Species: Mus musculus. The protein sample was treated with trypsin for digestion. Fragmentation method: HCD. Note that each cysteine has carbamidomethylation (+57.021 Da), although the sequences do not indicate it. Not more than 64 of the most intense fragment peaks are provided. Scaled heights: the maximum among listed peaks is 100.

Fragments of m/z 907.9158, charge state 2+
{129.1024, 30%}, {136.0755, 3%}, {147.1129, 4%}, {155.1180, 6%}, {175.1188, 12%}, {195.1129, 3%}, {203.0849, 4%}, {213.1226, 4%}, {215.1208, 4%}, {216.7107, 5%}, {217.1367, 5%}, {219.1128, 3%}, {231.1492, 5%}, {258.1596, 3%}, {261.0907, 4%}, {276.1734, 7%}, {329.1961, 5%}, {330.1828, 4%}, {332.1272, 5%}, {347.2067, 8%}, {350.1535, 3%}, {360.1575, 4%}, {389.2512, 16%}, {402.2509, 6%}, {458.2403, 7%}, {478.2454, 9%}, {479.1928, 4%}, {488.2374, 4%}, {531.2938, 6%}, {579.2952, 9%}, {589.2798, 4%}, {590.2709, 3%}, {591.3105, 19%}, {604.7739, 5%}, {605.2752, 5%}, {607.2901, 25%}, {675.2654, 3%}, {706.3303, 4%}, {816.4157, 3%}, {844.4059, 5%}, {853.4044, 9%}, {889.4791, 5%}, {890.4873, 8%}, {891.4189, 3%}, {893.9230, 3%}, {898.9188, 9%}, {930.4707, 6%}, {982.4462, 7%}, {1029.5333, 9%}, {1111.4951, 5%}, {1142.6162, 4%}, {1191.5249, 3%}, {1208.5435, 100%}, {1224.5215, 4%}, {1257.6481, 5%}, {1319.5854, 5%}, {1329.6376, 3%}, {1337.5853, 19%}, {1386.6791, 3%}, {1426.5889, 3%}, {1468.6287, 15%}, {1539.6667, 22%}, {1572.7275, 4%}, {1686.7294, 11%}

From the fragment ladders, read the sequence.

The precursor at m/z 907.9158 with charge 2+ has a neutral mass of 1813.817 Da.

With water plus a proton (19.018) as the starting point, the y ladder from the C-terminus reads:
y1 175.1188: +156.1010 = R
y3 389.2512: +214.1324 = a gap that may be L/I + T (this step gives no order)
y5 591.3105: +202.0593 = a gap that may be A + M, or D + S (this step gives no order)
y6 706.3303: +115.0198 = D
y7 853.4044: +147.0741 = F
y8 982.4462: +129.0418 = E
y9 1111.4951: +129.0489 = E
y10 1208.5435: +97.0484 = P
y11 1337.5853: +129.0418 = E
y12 1468.6287: +131.0434 = M
y13 1539.6667: +71.0380 = A
y14 1686.7294: +147.0627 = F
From: last y ion; to: whole peptide (MH+); difference: 128.09 = K

With a proton (1.007) as the starting point, the b ladder from the N-terminus reads:
b2 276.1734: +275.1661 = a gap that may be F + K (this step gives no order)
b3 347.2067: +71.0333 = A
b4 478.2454: +131.0387 = M
b5 607.2901: +129.0447 = E
b 1224.5215: +617.2314 = residues not identified by this step
b 1426.5889: +202.0674 = a gap that may be A + M, or D + S (this step gives no order)
From the last b ion to the whole peptide (MH+, less water): 370.22 = residues not identified by this step

Together the steps give KFAMEPEEFD<gap 202.0674><gap 214.1324>R, with each open stretch written as its mass.

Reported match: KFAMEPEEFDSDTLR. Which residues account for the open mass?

202.0674: SD, 202.059 by calculation
214.1324: TL, 214.132 by calculation
Whole peptide: calculated 1813.819 Da, measured 1813.817.

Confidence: very strong
Assigned peaks: {"y1": 175.12, "y3": 389.25, "y5": 591.31, "y6": 706.33, "y7": 853.40, "y8": 982.45, "y9": 1111.50, "y10": 1208.54, "y10^2": 604.77, "y11": 1337.59, "y12": 1468.63, "y13": 1539.67, "y14": 1686.73, "b2": 276.17, "b3": 347.21, "b4": 478.25, "b5": 607.29, "b10": 1224.52, "b12": 1426.59, "y10-NH3": 1191.52, "y11-H2O": 1319.59, "b2-H2O": 258.16, "b3-H2O": 329.20, "b3-NH3": 330.18, "b5-H2O": 589.28, "b5-NH3": 590.27, "a5": 579.30, "precursor-H2O^2": 898.92, "int AM": 203.08, "int FA": 219.11, "int ME": 261.09, "int AME": 332.13, "int FAM": 350.15, "int FAME": 479.19, "y10^2 13C": 605.28}